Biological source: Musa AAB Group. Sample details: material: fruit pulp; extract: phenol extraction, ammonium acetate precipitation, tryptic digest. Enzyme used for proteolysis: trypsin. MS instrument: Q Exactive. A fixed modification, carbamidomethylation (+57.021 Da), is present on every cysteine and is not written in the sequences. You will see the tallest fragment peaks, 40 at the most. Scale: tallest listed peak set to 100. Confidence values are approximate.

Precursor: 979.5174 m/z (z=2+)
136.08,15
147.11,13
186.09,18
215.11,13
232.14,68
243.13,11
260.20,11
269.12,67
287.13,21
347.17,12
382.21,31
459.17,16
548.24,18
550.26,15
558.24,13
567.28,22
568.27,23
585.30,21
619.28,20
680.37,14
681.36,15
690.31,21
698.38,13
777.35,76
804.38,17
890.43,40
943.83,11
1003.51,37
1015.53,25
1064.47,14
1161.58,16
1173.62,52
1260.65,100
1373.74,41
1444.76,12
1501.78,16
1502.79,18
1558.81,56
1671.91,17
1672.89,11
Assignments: {"y2 +GR": 232.14, "y3 +N(deam)": 347.17, "y5 +SN": 548.24, "y6 +A": 619.28, "y7 +A": 690.31, "y8 +S": 777.35, "y9 +I": 890.43, "y10 +L": 1003.51, "y12 +GL": 1173.62, "y13 +S": 1260.65, "y14 +I": 1373.74, "y15 +A": 1444.76, "y16 +G": 1501.78, "y17 +G": 1558.81, "y18 +L": 1671.91, "b2 +NA": 186.09, "b3 +T": 287.13, "b7": 585.30, "b8 +I": 698.38, "y2-NH3": 215.11, "b3-H2O": 269.12, "b4-H2O": 382.21, "b7-H2O": 567.28, "b7-NH3": 568.27, "b8-H2O": 680.37, "b8-NH3": 681.36, "y16 isotope": 1502.79}
Leading candidate: NATLGGAISGLLISAASNN(deam)GR
Probability: 99%
Could also be: nothing close
Mods: deamidation on N19
Molecular formula: C81H140N26O30
Theoretical neutral mass: 1957.0229 Da
Mass error: -1.3 ppm
Share of listed intensity explained: 82%
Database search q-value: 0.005
Residues whose order the peaks leave open: N1-A2, G10-L11, S17-N18, G20-R21